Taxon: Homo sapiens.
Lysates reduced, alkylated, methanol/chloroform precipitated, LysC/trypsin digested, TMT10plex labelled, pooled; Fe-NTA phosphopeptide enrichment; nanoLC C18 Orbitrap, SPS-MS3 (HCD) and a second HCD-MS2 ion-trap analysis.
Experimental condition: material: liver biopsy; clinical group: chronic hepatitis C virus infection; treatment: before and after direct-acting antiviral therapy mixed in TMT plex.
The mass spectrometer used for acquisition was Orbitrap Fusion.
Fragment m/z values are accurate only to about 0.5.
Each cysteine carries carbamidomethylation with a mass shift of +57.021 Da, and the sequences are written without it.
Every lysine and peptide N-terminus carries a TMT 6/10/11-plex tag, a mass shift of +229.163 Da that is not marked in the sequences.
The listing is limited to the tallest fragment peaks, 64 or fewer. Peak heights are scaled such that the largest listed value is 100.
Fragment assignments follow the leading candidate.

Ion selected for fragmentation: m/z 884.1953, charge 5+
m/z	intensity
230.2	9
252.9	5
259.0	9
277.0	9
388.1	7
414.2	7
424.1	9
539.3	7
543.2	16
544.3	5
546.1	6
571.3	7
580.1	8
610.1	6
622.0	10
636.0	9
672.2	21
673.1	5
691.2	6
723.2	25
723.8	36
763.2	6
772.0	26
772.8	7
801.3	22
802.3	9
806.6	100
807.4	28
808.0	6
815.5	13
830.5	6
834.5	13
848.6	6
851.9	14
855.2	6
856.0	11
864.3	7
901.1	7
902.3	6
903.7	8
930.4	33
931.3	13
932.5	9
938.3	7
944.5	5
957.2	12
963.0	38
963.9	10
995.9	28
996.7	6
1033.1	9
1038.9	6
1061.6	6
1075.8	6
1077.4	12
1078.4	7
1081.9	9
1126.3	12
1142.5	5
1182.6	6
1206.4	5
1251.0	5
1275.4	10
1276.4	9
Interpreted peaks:
691.2 y3 +EWK
424.1 y4++ +R
723.8 y9++
855.2 y11++ +PS[Phospho]
414.2 b2 +AL
543.2 b3 +E
672.2 b4 +E
801.3 b5 +E
930.4 b6 +E
1077.4 b7 +M[Oxidation]
1206.4 b8 +E
944.5 y5-H2O
1061.6 y15-H3PO4++
1182.6 y17-H3PO4++
1251.0 y18-H3PO4++
963.0 y22-H3PO4+++
806.6 y11-H3PO4++ or y10++
673.1 b4 M+1
802.3 b5 M+1
931.3 b6 M+1
1078.4 b7 M+1
Candidate: ALEEEEM[Oxidation]EQVGQAEHLEEEHDPS[Phospho]PEEQDREWK
Conf.: high
Calculated monoisotopic mass: 4415.9419 Da
Precursor mass error: -0.4 ppm
Explained intensity: 46%
Backbone bonds with an ion: 11 of 31
Protein: Golgi integral membrane protein 4 (GOLIM4, O00461)
Residues: 342-373
Organism: Homo sapiens
Residues the ladder does not order: A1-L2, Q9-D21, P22-S23, P24-D28, E30-K32